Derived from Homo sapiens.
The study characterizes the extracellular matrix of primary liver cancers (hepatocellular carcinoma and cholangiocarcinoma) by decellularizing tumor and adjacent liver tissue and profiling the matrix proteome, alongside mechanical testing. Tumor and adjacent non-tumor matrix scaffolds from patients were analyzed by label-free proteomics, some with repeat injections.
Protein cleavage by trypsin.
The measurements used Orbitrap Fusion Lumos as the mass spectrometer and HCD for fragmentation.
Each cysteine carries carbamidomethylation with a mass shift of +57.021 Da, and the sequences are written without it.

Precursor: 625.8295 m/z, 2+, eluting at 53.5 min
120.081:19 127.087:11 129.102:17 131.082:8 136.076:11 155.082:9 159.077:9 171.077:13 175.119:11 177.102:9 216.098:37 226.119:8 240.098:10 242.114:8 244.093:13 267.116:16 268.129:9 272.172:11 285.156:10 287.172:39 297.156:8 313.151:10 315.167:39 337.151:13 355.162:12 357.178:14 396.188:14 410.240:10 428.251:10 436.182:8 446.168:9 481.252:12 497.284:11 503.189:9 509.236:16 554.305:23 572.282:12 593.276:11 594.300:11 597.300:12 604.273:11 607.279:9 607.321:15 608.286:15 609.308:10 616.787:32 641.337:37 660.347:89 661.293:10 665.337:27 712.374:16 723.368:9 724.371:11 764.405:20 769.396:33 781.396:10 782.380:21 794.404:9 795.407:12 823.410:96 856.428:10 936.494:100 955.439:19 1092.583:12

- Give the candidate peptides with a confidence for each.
  SAGVIYPYQPR (very high, 99%)

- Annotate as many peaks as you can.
  y1 at 175.119; y2 at 272.172; y5 at 660.347; y6 at 823.410; y7 at 936.494; y9 at 1092.583; b2 at 159.077; b3 at 216.098; b4 at 315.167; b5 at 428.251; b4-18 at 297.156; b5-18 at 410.240; a2 at 131.082; a4 at 287.172; imm. Y at 136.076

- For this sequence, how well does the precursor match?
  Calculated m/z: 625.8300; error: -0.9 ppm.

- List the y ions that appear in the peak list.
  y1, y2, y5, y6, y7 and y9.

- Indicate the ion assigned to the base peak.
  The signal at m/z 936.494 corresponds to y7, namely the last 7 residues (IYPYQPR), charge 1+.

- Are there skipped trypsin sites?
  The peptide contains none.